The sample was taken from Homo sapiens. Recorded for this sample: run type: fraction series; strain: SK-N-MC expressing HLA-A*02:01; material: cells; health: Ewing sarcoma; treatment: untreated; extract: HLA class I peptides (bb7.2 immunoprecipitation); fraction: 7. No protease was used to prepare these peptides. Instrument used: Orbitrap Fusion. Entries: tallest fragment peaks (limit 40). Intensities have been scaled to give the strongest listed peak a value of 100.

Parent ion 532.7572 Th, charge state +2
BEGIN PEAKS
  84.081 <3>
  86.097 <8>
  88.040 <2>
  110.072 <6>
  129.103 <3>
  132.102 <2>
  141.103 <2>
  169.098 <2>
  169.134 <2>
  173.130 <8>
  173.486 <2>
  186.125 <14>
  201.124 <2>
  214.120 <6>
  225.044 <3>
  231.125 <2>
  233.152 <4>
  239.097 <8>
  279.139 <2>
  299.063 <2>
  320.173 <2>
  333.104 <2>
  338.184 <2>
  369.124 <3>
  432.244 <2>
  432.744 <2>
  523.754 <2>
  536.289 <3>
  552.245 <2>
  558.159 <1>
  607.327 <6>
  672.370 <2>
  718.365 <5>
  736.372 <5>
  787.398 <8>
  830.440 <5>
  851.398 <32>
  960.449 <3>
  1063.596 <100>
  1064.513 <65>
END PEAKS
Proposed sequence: NVDEATRLM(ox)
Conf.: firm
Close rivals: -
Mods: oxidation on M9
Chemical formula: C42H73N13O17S
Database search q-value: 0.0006
From protein: Ribosomal biogenesis factor (RBIS, Q8N0T1)
Protein positions: 89-97
Species: Homo sapiens
Neutral mass: 1063.500 Da
Residues the ladder does not order: N1-V2, T6-R7, L8-M9
Fragment matches: immonium L/I 86.097, immonium D 88.040, a2 186.125, b2 214.120, y2 279.139, p-18^2+ 523.754, y4 536.289, y5 607.327, y6-64 672.370, y6-18 718.365, y6 736.372, y7-64 787.398, y7 851.398, p 1064.513